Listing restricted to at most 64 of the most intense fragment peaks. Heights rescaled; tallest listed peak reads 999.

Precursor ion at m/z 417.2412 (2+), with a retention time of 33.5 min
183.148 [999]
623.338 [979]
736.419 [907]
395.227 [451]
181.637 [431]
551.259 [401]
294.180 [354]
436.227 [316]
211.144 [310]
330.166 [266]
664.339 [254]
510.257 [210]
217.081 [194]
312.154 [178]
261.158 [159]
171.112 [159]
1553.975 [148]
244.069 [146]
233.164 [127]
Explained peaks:
- a2, 183.148
- y5, 623.338
- y6, 736.419
- y3, 395.227
- y2, 294.180
- b2, 211.144
- internal-LDT, 330.166
- y4, 510.257
- internal-DT, 217.081
- internal-LDT-H2O, 312.154
Suggested sequence: PLLDTFK - 99%
PTMs: none
Formula: C40H64N8O11
Monoisotopic mass: 832.4695 Da
Neutral mass: 832.468 Da

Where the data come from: This sample is of Saccharomyces cerevisiae origin. The sample: strain: BY4741; material: isolated vacuoles; genotype: vps35 deletion; time: stationary phase. For digestion, trypsin was used. Precursors were fragmented using HCD; instrument: Orbitrap Eclipse.